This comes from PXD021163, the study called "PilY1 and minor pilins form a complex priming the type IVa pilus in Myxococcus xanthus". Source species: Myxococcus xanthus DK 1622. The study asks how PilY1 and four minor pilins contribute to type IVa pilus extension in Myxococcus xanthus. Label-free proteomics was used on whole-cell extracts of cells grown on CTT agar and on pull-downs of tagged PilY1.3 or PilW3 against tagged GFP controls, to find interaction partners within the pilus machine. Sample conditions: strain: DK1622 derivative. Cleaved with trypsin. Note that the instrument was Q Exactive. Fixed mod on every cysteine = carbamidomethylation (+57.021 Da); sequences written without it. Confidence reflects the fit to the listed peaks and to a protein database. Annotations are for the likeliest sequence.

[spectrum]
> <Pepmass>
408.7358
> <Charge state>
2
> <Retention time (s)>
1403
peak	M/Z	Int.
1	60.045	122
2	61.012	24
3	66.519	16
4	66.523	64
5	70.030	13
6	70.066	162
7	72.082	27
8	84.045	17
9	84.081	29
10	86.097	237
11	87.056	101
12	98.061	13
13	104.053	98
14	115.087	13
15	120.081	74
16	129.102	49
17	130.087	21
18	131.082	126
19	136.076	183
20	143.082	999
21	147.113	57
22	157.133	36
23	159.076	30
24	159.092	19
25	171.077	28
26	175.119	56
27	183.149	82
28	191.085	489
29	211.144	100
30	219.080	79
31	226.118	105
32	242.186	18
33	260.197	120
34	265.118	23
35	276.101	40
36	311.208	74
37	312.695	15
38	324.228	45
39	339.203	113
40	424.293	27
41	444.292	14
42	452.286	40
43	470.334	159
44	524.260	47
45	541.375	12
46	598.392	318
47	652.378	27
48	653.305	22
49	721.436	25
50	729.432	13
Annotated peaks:
mz,ion
60.045,a1
70.066,imm. P
84.081,imm. K-NH3
86.097,imm. L/I
104.053,imm. M
129.102,y1-H2O
130.087,y1-NH3
147.113,y1
183.149,internal PI-CO
191.085,a2
211.144,internal PI
219.080,b2
226.118,internal GAP
242.186,y2-H2O
260.197,y2
276.101,b3
324.228,internal PII
339.203,internal GAPI
470.334,y4
541.375,y5
598.392,y6
729.432,y7
Possible peptides:
#1 SMGAPIIK [99%]
Mods: none
Formula: C36H65N9O10S
Monoisotopic mass: 815.4575 Da
Error: -0.6 ppm
Intensity explained: 53%
Bonds covered: 6 of 7
From protein: Tetratricopeptide repeat protein (MXAN_4208, Q1D4P0)
Position in protein: 153-160
Organism: Myxococcus xanthus